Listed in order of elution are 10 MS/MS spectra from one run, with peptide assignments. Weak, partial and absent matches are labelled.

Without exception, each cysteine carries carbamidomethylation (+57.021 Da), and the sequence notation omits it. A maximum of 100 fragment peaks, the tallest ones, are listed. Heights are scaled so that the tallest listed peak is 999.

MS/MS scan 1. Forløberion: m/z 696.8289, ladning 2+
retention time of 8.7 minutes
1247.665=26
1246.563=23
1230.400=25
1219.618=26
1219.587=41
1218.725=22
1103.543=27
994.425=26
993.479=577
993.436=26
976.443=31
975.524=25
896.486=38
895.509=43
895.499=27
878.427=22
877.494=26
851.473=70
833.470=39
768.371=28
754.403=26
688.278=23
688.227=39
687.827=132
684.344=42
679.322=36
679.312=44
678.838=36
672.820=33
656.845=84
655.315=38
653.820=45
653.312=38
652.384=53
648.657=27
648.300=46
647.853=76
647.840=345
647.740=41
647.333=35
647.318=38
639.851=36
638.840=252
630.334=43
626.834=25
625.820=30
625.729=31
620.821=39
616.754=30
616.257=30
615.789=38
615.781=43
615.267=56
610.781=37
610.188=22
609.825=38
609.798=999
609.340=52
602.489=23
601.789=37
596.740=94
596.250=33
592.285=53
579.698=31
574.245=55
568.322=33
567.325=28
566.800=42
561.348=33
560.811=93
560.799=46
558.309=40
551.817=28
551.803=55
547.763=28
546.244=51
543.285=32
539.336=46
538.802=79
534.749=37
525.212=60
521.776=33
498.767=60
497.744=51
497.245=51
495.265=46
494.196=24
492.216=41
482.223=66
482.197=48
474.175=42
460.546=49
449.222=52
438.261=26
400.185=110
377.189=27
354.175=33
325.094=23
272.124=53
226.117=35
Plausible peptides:
- SSPQPQQTS(+79.97)PKK | 85%
- SSPQPQQT(+79.97)SPKK | 15%
Positional isomers that this scan does not fully resolve.
Mass error: -1.0 ppm
Backbone bonds with an ion: 7 of 11
Protein match: Protein piccolo (PCLO, Q9Y6V0)
Peak annotations (best match): 272.124 [b3], 400.185 [b4], 497.245 [b5], 560.811 [y10-H3PO4^2], 609.798 [y10^2], 615.267 [b11-NH3^2], 647.840 [precursor-H3PO4^2], 653.312 [y11^2], 653.820 [y11^2 M+1], 687.827 [precursor-H2O^2], 768.371 [y6], 878.427 [y7-H2O], 895.499 [y8-H3PO4], 976.443 [y8-NH3], 993.479 [y8], 1103.543 [y9-H2O], 1246.563 [b11]

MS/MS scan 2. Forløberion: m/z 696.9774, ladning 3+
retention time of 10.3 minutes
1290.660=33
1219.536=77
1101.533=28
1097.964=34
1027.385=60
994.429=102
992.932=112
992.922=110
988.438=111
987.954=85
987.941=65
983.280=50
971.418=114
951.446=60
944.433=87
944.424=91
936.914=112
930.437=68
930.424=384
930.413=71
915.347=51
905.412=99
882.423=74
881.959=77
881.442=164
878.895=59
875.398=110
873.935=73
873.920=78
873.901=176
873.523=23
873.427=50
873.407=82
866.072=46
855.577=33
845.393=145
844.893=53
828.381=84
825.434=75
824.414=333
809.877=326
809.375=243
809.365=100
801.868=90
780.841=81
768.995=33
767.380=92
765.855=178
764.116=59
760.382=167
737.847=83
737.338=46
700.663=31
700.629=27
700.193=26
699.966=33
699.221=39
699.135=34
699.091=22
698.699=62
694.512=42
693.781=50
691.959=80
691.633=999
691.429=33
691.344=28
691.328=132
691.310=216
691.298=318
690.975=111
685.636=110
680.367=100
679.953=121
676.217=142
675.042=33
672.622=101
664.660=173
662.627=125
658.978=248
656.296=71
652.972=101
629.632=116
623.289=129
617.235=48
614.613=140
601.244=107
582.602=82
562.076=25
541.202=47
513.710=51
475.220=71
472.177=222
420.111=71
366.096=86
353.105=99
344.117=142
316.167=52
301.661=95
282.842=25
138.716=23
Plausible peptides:
- NDNGASGQTSESIKKS(+79.97)EEK | 95%
Mass error: +4.6 ppm
Backbone bonds with an ion: 8 of 18
Protein match: SAFB-like transcription modulator (SLTM, Q9NWH9)
Peak annotations: 301.661 [y5-H3PO4^2], 344.117 [b3], 472.177 [b5], 541.202 [b6-H2O], 582.602 [y16^3], 690.975 [precursor-H2O^3], 691.298 [precursor-NH3^3], 691.310 [precursor-H2O^3 M+1], 737.338 [y12^2], 760.382 [y14-H3PO4^2], 765.855 [y13^2], 809.375 [y14^2], 809.877 [y14^2 M+1], 824.414 [y16-H3PO4^2], 828.381 [y6], 844.893 [y15^2], 873.407 [y16^2], 881.442 [y17-H3PO4^2], 915.347 [b10-NH3], 930.424 [y17^2], 987.941 [y18^2], 988.438 [y18^2 M+1]

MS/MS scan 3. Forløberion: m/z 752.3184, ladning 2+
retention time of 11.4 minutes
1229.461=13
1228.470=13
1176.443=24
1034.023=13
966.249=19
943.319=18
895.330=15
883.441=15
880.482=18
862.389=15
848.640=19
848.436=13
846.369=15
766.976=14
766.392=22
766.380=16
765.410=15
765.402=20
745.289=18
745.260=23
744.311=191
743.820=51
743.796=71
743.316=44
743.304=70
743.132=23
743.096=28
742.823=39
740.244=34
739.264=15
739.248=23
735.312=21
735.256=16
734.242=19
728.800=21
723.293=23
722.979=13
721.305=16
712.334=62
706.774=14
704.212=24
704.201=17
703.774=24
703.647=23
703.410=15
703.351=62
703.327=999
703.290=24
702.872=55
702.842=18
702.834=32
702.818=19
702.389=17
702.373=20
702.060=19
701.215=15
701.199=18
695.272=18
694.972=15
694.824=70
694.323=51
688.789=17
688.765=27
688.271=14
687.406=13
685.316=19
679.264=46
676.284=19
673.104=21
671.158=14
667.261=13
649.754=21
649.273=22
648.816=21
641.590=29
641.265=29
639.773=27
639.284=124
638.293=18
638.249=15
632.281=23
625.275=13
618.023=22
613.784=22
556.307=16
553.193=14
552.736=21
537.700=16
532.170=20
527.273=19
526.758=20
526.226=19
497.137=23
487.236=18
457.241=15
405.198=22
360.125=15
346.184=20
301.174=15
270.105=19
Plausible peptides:
- GNRES(+79.97)DGFREEK | 98%
Mass error: +4.7 ppm
Backbone bonds with an ion: 6 of 11
Protein match: Bcl-2-associated transcription factor 1 (BCLAF1, Q9NYF8)
Peak annotations: 405.198 [y3], 641.265 [b6-H3PO4], 679.264 [b11^2], 703.327 [precursor-H3PO4^2], 739.248 [b6], 743.304 [precursor-H2O^2], 743.796 [precursor-NH3^2], 765.402 [y6], 862.389 [y7-H2O], 943.319 [b8], 1176.443 [y9], 1228.470 [b10]

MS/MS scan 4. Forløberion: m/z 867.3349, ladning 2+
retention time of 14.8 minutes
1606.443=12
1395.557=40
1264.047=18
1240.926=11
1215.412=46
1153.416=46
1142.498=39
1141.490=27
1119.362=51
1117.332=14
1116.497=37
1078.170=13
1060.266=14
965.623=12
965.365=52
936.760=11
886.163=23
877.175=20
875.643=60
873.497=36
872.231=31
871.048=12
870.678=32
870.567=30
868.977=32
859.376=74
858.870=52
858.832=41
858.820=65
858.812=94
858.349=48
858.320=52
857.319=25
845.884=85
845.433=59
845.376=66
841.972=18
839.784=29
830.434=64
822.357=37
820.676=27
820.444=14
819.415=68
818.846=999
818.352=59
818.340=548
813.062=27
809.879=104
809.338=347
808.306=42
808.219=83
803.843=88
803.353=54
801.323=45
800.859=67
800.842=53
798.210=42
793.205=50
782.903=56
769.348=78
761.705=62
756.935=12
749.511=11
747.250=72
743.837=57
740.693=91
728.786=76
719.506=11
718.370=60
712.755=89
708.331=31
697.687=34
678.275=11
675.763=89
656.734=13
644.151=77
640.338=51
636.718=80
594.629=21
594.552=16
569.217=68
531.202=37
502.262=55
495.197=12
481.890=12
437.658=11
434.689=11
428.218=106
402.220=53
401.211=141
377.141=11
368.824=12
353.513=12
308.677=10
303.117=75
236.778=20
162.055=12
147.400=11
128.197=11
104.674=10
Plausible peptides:
- HS(+79.97)NSSS(+79.97)GSLTNTPER | 30%
- HS(+79.97)NSSSGS(+79.97)LTNTPER | 25%
- HSNS(+79.97)SSGS(+79.97)LTNTPER | 10%
- HSNS(+79.97)SS(+79.97)GSLTNTPER | 10%
Positional isomers that this scan does not fully resolve.
Peak annotations (best match): 401.211 [y3], 495.197 [b5-H3PO4], 502.262 [y4], 818.340 [precursor-H3PO4^2], 818.846 [precursor-H3PO4^2 M+1], 830.434 [y7], 858.320 [precursor-H2O^2], 858.820 [precursor-NH3^2], 1141.490 [y10]

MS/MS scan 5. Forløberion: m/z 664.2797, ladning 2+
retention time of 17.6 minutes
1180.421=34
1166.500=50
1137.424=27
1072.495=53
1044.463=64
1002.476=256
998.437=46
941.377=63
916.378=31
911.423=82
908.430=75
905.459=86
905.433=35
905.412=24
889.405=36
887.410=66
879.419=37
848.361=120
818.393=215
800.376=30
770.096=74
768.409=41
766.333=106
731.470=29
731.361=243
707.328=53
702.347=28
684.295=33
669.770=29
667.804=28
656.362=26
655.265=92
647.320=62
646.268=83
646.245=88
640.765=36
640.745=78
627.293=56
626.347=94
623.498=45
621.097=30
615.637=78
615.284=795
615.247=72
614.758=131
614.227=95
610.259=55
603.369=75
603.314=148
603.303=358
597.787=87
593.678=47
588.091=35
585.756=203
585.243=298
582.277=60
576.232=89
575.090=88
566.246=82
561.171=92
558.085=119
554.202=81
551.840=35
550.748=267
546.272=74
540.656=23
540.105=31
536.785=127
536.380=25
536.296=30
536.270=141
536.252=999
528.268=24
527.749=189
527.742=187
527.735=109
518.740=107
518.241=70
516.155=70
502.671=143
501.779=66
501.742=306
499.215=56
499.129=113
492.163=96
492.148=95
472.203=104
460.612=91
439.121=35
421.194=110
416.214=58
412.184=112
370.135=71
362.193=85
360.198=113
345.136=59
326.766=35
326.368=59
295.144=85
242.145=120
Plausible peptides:
- SAS(+79.97)PSSQGWQGR | 99%
Mass error: +7.1 ppm
Backbone bonds with an ion: 8 of 11
Protein match: Peroxisome proliferator-activated receptor gamma coactivator-related protein 1 (PPRC1, Q5VV67)
Peak annotations: 360.198 [y3], 412.184 [b5-H3PO4], 439.121 [internal-S(+79.97)PSS], 492.148 [b5-H2O], 499.215 [b6-H3PO4], 501.742 [y9^2], 528.268 [y4-H2O], 536.252 [y10-H3PO4^2], 546.272 [y4], 576.232 [y10-H2O^2], 585.243 [y10^2], 603.303 [y5], 615.284 [precursor-H3PO4^2], 655.265 [precursor-H2O^2], 684.295 [b8-H3PO4], 731.361 [y6], 800.376 [y7-H2O], 818.393 [y7], 887.410 [y8-H2O], 905.433 [y8], 998.437 [b10-H3PO4], 1002.476 [y9]

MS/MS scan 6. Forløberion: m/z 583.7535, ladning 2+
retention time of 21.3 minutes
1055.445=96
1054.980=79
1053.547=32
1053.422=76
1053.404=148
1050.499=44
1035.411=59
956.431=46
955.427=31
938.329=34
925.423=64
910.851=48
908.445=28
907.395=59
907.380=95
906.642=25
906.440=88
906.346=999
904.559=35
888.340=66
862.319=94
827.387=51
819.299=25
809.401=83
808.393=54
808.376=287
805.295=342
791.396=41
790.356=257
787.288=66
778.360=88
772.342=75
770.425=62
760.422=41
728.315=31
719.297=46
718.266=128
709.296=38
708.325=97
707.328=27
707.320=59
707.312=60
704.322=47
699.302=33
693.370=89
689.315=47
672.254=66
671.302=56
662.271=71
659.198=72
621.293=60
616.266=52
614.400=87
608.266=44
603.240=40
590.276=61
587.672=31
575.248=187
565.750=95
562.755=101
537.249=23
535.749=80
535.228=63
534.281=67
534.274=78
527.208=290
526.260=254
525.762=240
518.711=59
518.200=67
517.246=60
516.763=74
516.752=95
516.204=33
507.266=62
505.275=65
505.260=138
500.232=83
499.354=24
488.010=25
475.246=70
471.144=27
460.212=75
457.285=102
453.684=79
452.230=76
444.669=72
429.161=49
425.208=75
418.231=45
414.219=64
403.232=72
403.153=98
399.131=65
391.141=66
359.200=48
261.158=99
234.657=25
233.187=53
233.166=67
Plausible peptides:
- LFTSDSS(+79.97)TTK | 55%
- LFTSDSSTT(+79.97)K | 25%
- LFTSDSST(+79.97)TK | 20%
Positional isomers that this scan does not fully resolve.
Protein match: Cell division cycle protein 27 homolog (CDC27, P30260)
Peak annotations (best match): 233.166 [a2], 261.158 [b2], 403.153 [y7^2], 418.231 [y4-H3PO4], 444.669 [y8-H2O^2], 453.684 [y8^2], 505.260 [y5-H3PO4], 516.204 [y4], 518.200 [y9-H2O^2], 527.208 [y9^2], 575.248 [precursor-NH3^2], 603.240 [y5], 707.320 [y7-H3PO4], 718.266 [y6], 787.288 [y7-H2O], 805.295 [y7], 808.376 [y8-H3PO4], 888.340 [y8-H2O], 906.346 [y8], 955.427 [y9-H3PO4], 1035.411 [y9-H2O], 1053.422 [y9]

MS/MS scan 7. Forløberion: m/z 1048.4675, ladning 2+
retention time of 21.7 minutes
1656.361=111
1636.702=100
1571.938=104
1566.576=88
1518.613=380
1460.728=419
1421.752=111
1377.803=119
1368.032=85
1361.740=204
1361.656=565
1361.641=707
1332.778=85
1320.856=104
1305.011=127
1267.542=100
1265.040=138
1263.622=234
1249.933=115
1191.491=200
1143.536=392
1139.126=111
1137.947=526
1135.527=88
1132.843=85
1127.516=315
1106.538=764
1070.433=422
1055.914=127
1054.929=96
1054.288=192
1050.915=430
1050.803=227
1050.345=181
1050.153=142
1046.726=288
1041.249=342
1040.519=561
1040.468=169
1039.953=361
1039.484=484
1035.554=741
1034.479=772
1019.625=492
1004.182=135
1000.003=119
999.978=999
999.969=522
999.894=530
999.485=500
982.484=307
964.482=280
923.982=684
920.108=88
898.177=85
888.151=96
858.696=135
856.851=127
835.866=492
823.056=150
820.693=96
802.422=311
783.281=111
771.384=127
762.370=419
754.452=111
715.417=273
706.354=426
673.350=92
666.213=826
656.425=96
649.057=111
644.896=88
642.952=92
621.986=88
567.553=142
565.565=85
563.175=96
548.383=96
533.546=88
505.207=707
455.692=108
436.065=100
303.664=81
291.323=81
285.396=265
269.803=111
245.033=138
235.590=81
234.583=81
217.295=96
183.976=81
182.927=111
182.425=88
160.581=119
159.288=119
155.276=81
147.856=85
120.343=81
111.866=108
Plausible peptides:
- S(+79.97)PGALETPSAAGSQGNTASQGK | 60%
Peak annotations: 762.370 [y8], 964.482 [b11-H3PO4], 999.485 [precursor-H3PO4^2], 999.978 [precursor-H3PO4^2 M+1], 1034.479 [y11], 1039.953 [precursor-NH3^2]

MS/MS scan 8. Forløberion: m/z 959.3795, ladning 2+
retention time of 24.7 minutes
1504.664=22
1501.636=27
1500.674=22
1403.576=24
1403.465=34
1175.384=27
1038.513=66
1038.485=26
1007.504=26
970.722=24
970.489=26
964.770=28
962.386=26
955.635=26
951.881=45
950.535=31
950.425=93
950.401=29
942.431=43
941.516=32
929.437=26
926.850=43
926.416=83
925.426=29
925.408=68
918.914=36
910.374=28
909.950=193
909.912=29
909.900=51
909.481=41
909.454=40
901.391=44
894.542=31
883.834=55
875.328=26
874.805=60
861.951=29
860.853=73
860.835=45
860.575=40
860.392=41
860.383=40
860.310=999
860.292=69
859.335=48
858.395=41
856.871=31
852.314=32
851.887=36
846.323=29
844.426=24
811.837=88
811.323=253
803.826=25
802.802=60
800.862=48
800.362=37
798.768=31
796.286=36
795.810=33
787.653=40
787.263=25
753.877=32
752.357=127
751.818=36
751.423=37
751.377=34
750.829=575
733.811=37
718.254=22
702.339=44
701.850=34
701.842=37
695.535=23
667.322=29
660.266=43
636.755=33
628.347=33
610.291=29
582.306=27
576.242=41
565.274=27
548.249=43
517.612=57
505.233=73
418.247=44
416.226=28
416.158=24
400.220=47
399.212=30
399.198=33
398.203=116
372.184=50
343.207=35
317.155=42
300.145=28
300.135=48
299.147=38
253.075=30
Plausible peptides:
- VVPGQFDDADSS(+79.97)DSENR | 80%
- VVPGQFDDADS(+79.97)SDSENR | 15%
- VVPGQFDDADSSDS(+79.97)ENR | 5%
Positional isomers that this scan does not fully resolve.
Protein match: Serine/threonine-protein kinase RIO1 (RIOK1, Q9BRS2)
Peak annotations (best match): 505.233 [y4], 628.347 [b6], 660.266 [internal-PGQFDD], 787.263 [y6], 811.323 [y15-H3PO4^2], 858.395 [b8], 860.310 [y15^2], 860.853 [y16-H3PO4^2], 929.437 [b9], 962.386 [y9-H3PO4], 1175.384 [y10]

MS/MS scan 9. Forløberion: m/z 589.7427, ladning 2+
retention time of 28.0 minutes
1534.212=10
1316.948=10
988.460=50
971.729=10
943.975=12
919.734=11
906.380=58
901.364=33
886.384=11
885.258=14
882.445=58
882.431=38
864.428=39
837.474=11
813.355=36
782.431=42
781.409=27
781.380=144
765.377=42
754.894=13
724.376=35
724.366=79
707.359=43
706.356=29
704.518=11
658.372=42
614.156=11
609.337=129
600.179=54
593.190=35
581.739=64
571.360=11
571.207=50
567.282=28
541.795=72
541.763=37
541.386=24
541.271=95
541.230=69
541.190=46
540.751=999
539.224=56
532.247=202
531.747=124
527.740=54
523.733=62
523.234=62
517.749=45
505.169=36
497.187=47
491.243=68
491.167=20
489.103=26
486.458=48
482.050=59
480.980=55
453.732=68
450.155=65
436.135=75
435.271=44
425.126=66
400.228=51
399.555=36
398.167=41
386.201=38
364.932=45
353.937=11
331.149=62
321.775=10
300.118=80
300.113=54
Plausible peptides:
- S(+79.97)ETGDSSIFR | 98%
Mass error: +4.7 ppm
Backbone bonds with an ion: 5 of 9
Protein match: Signal-induced proliferation-associated 1-like protein 1 (SIPA1L1, O43166)
Peak annotations: 300.118 [b3-H3PO4], 435.271 [y3], 540.751 [precursor-H3PO4^2], 609.337 [y5], 706.356 [y6-H2O], 724.366 [y6], 781.380 [y7], 864.428 [y8-H2O], 882.431 [y8], 906.380 [b9-H3PO4]

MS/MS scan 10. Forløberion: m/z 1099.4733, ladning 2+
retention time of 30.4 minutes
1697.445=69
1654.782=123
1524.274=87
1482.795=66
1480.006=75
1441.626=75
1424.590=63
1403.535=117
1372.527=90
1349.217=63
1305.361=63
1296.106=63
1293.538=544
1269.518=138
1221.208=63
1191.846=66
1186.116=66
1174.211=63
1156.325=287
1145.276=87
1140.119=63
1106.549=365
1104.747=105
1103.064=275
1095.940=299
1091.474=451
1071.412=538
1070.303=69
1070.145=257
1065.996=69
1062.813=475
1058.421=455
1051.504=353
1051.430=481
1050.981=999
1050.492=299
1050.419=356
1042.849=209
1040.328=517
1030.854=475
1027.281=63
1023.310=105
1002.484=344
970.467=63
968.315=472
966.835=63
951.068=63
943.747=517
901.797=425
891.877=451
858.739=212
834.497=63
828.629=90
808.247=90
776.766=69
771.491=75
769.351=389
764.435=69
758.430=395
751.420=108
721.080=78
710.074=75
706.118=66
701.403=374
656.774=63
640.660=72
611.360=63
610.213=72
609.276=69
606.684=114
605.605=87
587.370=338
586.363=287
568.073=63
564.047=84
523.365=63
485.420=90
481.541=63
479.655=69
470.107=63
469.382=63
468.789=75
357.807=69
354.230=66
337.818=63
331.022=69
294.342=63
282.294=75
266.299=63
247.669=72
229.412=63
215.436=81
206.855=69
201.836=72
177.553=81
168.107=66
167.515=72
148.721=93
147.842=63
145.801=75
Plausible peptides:
- GVSQT(+79.97)GTPVCEEDGDAGLGIR | 30%
- GVS(+79.97)QTGTPVCEEDGDAGLGIR | 30%
- GVSQTGT(+79.97)PVCEEDGDAGLGIR | 30%
Positional isomers that this scan does not fully resolve.
Protein match: TP53-binding protein 1 (TP53BP1, Q12888)
Peak annotations (best match): 586.363 [y6], 610.213 [b6], 701.403 [y7], 758.430 [y8], 1002.484 [y10], 1050.492 [precursor-H3PO4^2]

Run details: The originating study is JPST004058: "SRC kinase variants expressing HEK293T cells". The sample under study is from Homo sapiens. Conditions of this sample: strain: HEK293T; material: cell lysate; extract: TiO2 phosphopeptide enrichment; genotype: GFP only (control). Proteins were digested with trypsin.